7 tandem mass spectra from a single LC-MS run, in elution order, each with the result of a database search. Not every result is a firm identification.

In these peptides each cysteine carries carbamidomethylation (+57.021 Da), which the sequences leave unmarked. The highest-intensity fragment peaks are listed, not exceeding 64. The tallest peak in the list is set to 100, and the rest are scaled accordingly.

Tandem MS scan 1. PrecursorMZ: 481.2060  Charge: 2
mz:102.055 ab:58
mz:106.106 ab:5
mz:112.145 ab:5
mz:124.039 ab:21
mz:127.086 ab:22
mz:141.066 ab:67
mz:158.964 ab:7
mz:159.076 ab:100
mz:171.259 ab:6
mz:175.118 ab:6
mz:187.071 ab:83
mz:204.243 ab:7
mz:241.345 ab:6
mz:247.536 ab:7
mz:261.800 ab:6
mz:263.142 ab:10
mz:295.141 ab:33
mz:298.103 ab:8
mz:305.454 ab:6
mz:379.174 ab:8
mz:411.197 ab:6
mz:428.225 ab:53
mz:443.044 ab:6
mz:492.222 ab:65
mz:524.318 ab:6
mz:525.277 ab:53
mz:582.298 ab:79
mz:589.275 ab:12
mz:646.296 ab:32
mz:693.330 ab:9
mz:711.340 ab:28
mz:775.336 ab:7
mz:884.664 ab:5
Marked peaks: y1 +R 175.118; y3 +GM[Oxidation] 379.174; y4 +P[Oxidation] 492.222; y5 +P 589.275; y5²⁺ 295.141; y6 +G 646.296; y7 +E 775.336; b2 +GE 187.071; y4-CH4SO 428.225; y5-CH4SO 525.277; y5-CH4SO²⁺ 263.142; y6-CH4SO 582.298; y7-CH4SO 711.340; b3-H2O 298.103; a2 159.076; immonium E 102.055
Peptide call: GEEGPP[Oxidation]GM[Oxidation]R, moderate

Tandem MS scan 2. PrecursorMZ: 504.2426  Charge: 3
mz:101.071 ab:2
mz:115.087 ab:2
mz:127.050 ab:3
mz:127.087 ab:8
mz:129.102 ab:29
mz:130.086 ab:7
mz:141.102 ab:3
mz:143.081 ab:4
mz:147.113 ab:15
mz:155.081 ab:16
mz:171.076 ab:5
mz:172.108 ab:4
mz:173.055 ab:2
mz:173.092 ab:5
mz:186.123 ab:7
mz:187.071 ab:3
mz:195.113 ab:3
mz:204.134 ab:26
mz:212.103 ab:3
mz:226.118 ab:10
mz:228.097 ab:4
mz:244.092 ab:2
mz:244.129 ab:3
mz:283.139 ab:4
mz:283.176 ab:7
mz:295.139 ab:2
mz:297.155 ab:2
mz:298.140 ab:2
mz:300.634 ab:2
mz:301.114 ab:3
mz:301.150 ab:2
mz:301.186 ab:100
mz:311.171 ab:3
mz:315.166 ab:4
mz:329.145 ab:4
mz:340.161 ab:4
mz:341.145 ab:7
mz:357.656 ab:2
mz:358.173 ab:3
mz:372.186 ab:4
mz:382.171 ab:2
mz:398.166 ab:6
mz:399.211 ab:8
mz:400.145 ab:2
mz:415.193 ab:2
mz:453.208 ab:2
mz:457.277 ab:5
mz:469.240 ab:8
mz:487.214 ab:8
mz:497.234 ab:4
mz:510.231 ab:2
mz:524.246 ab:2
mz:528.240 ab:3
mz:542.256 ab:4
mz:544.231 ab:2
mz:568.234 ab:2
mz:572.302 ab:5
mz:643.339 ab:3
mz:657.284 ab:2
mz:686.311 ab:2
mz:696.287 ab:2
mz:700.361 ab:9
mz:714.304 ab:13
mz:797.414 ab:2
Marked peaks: y1 +K 147.113; y2 +G 204.134; y3 +P 301.186; y5 +GV 457.277; y6 +D 572.302; y7 +A 643.339; y8 +G 700.361; y9 +P 797.414; y9²⁺ 399.211; b2 +GD 173.055; b3 +K 301.150; b4 +G 358.173; b5 +E 487.214; b6²⁺ +P[Oxidation] 300.634; b7 +G 657.284; b7²⁺ 329.145; b8 +G 714.304; b8²⁺ 357.656; y1-H2O 129.102; y1-NH3 130.086; y2-H2O 186.123; y3-H2O 283.176; b3-H2O 283.139; b4-H2O 340.161; b4-NH3 341.145; b4-NH3²⁺ 171.076; b8-H2O 696.287; a8 686.311; internal GP-CO 127.087; internal GP 155.081; internal GE 187.071; internal GGP 212.103; internal PGA 226.118; internal P[Oxidation]GG 228.097; internal GAD 244.092; internal DK 244.129; internal KGE-H2O 297.155; internal GADG 301.114; internal GVPG 311.171; internal KGE 315.166; internal P[Oxidation]GGPG 382.171; internal PGADG 398.166; internal P[Oxidation]GGPGA 453.208; internal PGADGV 497.234
Peptide call: GDKGEP[Oxidation]GGPGADGVPGK, strong
Modifications: oxidation on P6 | Intensity explained: 86% | Protein match: Collagen alpha-1(III) chain (COL3A1, P02461) | Stretches of unproven order: G1-D2, G13-V14

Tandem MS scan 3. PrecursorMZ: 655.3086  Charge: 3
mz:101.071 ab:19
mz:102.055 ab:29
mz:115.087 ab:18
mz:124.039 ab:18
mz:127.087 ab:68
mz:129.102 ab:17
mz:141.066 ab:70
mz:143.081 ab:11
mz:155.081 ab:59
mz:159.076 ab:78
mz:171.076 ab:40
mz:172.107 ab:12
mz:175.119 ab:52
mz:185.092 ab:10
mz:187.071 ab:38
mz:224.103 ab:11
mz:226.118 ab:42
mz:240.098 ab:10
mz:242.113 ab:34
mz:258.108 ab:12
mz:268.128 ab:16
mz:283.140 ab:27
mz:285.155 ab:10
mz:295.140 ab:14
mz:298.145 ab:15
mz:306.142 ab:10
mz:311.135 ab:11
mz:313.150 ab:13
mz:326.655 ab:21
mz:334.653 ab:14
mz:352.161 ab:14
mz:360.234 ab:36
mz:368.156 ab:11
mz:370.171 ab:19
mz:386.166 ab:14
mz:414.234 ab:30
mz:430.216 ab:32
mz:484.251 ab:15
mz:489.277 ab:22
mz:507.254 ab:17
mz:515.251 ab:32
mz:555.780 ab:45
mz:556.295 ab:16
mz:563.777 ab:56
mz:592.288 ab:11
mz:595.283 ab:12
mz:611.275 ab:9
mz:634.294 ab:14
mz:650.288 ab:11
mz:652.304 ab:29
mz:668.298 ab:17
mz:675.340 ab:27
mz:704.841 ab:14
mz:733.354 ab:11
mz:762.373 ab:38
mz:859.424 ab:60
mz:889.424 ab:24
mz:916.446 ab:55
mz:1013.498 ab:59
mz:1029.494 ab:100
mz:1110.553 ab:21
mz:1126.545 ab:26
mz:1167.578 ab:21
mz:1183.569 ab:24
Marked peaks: y1 +R 175.119; y3 +GK 360.234; y4 +E 489.277; y6 +GE 675.340; y7 +S 762.373; y8 +P 859.424; y8²⁺ 430.216; y9 +G 916.446; y10 +P[Oxidation] 1029.494; y10²⁺ 515.251; y11 +P 1126.545; y11²⁺ 563.777; y12 +G 1183.569; y12²⁺ 592.288; y14²⁺ +PQ 704.841; y15²⁺ +G 733.354; y19²⁺ 889.424; b2 +GE 187.071; y3-NH3²⁺ 172.107; a2 159.076; internal PG-CO 127.087; internal P[Oxidation]G-CO 143.081; internal PG 155.081; internal P[Oxidation]G 171.076; internal PS 185.092; internal PGS-H2O 224.103; internal PQ 226.118; internal PGS 242.113; internal GPP[Oxidation] 268.128; internal GPQ 283.140; internal PGSA 313.150; internal PGSAG 370.171; immonium Q 101.071; immonium E 102.055
Peptide call: GEPGSAGPQGPP[Oxidation]GPSGEEGKR, moderate

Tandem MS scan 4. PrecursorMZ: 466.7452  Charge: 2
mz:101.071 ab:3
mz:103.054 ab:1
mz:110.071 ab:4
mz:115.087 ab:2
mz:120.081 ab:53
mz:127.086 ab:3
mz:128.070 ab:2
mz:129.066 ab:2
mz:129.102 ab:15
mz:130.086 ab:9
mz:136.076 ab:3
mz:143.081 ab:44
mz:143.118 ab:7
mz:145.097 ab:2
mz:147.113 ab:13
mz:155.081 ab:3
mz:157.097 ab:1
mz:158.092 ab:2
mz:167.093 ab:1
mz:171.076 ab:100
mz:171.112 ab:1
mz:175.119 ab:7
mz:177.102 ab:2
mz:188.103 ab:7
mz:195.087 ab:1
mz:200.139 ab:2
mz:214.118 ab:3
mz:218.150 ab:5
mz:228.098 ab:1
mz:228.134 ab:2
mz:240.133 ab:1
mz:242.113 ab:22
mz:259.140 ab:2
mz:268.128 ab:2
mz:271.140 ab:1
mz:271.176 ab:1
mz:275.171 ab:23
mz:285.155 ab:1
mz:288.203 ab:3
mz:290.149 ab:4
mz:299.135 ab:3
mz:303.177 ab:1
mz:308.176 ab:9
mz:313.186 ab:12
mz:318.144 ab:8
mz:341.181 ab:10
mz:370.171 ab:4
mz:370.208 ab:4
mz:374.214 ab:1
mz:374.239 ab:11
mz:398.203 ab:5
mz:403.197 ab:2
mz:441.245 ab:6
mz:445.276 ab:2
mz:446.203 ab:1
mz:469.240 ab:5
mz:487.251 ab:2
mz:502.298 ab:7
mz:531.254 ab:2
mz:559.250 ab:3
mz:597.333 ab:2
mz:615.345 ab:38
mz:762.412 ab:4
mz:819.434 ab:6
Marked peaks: no ion series assigned
Peptide call: unassigned

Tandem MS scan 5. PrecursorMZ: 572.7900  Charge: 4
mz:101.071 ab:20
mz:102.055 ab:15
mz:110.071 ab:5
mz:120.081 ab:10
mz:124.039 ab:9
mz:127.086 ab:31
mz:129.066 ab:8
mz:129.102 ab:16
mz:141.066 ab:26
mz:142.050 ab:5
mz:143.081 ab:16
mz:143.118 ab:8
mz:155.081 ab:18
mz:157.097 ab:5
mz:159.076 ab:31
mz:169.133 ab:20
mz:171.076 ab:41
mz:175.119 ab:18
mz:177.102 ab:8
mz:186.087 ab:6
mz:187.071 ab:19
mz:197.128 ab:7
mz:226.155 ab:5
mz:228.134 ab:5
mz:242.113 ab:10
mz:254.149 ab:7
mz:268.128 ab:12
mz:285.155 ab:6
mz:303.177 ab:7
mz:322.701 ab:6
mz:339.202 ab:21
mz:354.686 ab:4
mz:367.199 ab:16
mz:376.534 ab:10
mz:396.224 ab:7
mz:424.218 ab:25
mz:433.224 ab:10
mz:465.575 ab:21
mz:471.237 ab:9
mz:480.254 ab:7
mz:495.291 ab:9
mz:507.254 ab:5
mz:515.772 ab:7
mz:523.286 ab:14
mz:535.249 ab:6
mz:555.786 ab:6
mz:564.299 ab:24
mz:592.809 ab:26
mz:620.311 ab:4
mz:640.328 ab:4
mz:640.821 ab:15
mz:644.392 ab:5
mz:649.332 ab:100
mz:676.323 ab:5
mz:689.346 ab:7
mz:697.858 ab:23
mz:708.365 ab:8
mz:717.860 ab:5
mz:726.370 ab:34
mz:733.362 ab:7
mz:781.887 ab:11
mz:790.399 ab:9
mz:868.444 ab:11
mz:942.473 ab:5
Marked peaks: y1 +R 175.119; y3 +GA 303.177; y6 +GKR 644.392; y6²⁺ 322.701; y9²⁺ +GEE 480.254; y10²⁺ +A 515.772; y11²⁺ +P 564.299; y11³⁺ 376.534; y12²⁺ +G 592.809; y13²⁺ +P[Oxidation] 649.332; y13³⁺ 433.224; y14²⁺ +P 697.858; y14³⁺ 465.575; y15²⁺ +G 726.370; y16²⁺ +Q 790.399; y18²⁺ +GV 868.444; b2 +GE 187.071; y9-NH3 942.473; y10-NH3²⁺ 507.254; y11-NH3²⁺ 555.786; y13-H2O²⁺ 640.328; y13-NH3²⁺ 640.821; y14-NH3²⁺ 689.346; y15-NH3²⁺ 717.860; y16-NH3²⁺ 781.887; b6-H2O 535.249; a2 159.076; internal GP-CO 127.086; internal AG 129.066; internal VG-CO 129.102; internal P[Oxidation]G-CO 143.081; internal GP 155.081; internal VG 157.097; internal PV-CO 169.133; internal P[Oxidation]G 171.076; internal QG 186.087; internal PV 197.128; internal VQ 228.134; internal GPV 254.149; internal P[Oxidation]GP 268.128; internal GVQ 285.155; internal P[Oxidation]GPV 367.199; internal P[Oxidation]GPVG 424.218; internal P[Oxidation]GPVGV 523.286; immonium Q 101.071; immonium E 102.055
Peptide call: GEP[Oxidation]GPVGVQGPP[Oxidation]GPAGEEGKRGAR, moderate

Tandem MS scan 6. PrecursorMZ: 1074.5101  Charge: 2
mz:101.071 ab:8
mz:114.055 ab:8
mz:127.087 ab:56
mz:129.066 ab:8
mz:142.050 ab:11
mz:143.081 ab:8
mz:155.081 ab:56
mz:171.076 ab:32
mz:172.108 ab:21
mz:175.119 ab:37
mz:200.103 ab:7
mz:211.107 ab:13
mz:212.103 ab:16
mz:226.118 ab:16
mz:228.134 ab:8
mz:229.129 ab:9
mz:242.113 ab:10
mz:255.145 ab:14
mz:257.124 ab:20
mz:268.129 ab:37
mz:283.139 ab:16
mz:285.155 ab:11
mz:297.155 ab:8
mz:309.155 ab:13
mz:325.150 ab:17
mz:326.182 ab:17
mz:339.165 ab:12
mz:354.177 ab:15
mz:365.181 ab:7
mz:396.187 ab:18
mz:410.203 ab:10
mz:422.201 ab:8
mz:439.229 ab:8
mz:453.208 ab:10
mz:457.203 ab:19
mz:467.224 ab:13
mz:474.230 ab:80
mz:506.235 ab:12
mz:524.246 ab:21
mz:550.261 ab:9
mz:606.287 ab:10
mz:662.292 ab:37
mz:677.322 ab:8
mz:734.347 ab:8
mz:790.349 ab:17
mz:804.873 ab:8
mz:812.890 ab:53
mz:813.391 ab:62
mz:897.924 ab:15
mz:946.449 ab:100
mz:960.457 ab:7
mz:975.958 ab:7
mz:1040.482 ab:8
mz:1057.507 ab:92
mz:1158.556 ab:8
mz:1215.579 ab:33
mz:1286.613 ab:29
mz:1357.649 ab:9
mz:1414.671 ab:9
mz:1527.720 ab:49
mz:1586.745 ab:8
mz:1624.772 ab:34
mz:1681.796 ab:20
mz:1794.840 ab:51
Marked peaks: y1 +R 175.119; y4 +P[Oxidation]GE 474.230; y6 +GM 662.292; y7 +Q 790.349; y9 +GL 960.457; y10 +P 1057.507; y11 +T 1158.556; y12 +G 1215.579; y13 +A 1286.613; y14 +A 1357.649; y15 +G 1414.671; y16 +P[Oxidation] 1527.720; y17 +P 1624.772; y17²⁺ 812.890; y18 +G 1681.796; y19 +P[Oxidation] 1794.840; y19²⁺ 897.924; y20²⁺ +P 946.449; b2 +GA 129.066; b3 +A 200.103; b4 +G 257.124; b5 +P 354.177; b6 +P[Oxidation] 467.224; b7 +G 524.246; b9 +PP[Oxidation] 734.347; y4-NH3 457.203; y10-NH3 1040.482; b7-H2O 506.235; a2 101.071; a3 172.108; a4 229.129; a5 326.182; a6 439.229; internal GP-CO 127.087; internal AA 143.081; internal GP 155.081; internal P[Oxidation]G 171.076; internal PP[Oxidation] 211.107; internal AGP 226.118; internal P[Oxidation]GA 242.113; internal GPP[Oxidation] 268.129; internal AAGP 297.155; internal GPP[Oxidation]G 325.150; internal AGPP[Oxidation] 339.165; internal PP[Oxidation]GP 365.181; internal PP[Oxidation]GAA 410.203; y17²⁺+i 813.391
Peptide call: GAAGPP[Oxidation]GPP[Oxidation]GAAGTPGLQGMP[Oxidation]GER, moderate

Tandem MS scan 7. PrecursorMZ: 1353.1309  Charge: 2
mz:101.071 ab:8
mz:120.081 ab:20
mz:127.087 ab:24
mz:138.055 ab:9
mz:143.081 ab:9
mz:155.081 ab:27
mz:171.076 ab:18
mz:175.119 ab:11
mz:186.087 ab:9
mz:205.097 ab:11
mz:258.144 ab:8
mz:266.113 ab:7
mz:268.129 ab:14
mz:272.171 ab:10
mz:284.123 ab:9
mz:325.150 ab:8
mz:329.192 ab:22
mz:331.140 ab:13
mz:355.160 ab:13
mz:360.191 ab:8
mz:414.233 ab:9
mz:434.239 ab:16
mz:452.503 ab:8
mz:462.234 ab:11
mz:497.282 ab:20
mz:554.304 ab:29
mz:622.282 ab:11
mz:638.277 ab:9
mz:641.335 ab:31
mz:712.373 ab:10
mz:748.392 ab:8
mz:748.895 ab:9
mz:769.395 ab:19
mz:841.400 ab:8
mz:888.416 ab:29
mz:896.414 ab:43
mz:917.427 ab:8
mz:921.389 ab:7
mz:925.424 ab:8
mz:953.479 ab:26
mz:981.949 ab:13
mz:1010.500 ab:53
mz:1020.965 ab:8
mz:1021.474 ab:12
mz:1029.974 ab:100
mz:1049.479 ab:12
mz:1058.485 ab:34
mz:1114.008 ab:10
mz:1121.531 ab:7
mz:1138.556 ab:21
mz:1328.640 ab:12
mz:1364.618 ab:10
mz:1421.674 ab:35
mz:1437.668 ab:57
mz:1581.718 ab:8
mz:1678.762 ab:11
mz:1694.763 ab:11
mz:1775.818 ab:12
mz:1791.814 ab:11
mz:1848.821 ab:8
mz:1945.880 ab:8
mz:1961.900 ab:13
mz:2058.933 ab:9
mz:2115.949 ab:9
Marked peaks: y1 +R 175.119; y2 +P 272.171; y3 +G 329.192; y5 +PA 497.282; y6 +G 554.304; y7 +S 641.335; y8 +A 712.373; y9 +G 769.395; y11 +PS 953.479; y12 +G 1010.500; y13 +Q 1138.556; y16 +P[Oxidation]GE 1437.668; y18 +GS 1581.718; y19 +P[Oxidation] 1694.763; y20 +P 1791.814; y20²⁺ 896.414; y22 +P[Oxidation]G 1961.900; y23 +P 2058.933; y23²⁺ 1029.974; y24 +G 2115.949; y24²⁺ 1058.485; b2 +GF 205.097; b5 +SGL 462.234; y13-NH3 1121.531; y23-H2O²⁺ 1020.965; y24-H2O²⁺ 1049.479; y25-NH3²⁺ 1114.008; b4-H2O 331.140; b15-NH3 1364.618; a5 434.239; internal GP-CO 127.087; internal P[Oxidation]G-CO 143.081; internal GP 155.081; internal P[Oxidation]G 171.076; internal QG 186.087; internal SGL 258.144; internal GPP[Oxidation] 268.129; internal GPP[Oxidation]G 325.150; internal PP[Oxidation]GS 355.160; immonium Q 101.071; immonium F 120.081; y23-H2O²⁺+i 1021.474
Peptide call: GFSGLQGPP[Oxidation]GPP[Oxidation]GSP[Oxidation]GEQGPSGASGPAGPR, moderate

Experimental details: The biological source of the sample is Homo sapiens. The sample: material: normal palmar fascia explant tissue; clinical group: normal (carpal tunnel surgery control). Proteolysis was carried out with trypsin. Measured on Q Exactive.